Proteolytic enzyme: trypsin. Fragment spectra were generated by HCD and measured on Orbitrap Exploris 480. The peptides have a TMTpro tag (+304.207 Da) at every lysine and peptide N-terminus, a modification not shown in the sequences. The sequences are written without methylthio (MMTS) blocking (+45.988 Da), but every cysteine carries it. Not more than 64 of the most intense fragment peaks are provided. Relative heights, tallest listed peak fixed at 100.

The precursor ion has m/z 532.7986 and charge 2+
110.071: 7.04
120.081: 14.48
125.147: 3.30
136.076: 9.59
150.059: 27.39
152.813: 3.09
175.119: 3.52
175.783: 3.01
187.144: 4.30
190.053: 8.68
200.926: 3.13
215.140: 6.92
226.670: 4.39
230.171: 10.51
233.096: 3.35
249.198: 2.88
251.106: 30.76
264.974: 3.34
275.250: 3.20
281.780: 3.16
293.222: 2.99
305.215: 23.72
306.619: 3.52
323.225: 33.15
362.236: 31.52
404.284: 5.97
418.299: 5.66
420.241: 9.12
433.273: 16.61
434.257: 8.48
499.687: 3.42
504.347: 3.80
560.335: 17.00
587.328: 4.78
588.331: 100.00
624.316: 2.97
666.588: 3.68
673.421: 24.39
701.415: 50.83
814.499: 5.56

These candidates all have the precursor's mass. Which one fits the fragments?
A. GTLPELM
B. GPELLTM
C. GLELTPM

The answer is B. b and y ions that find a matching peak: 3 for A, 6 for B and 2 for C.

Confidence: 95%
Fragment matches: 150.059 is y1; 187.144 is internal-LT-CO; 215.140 is internal-LT; 233.096 is y2-H2O; 251.106 is y2; 305.215 is intact tag; 362.236 is b1; 560.335 is a3; 588.331 is b3; 673.421 is a4; 701.415 is b4; 814.499 is b5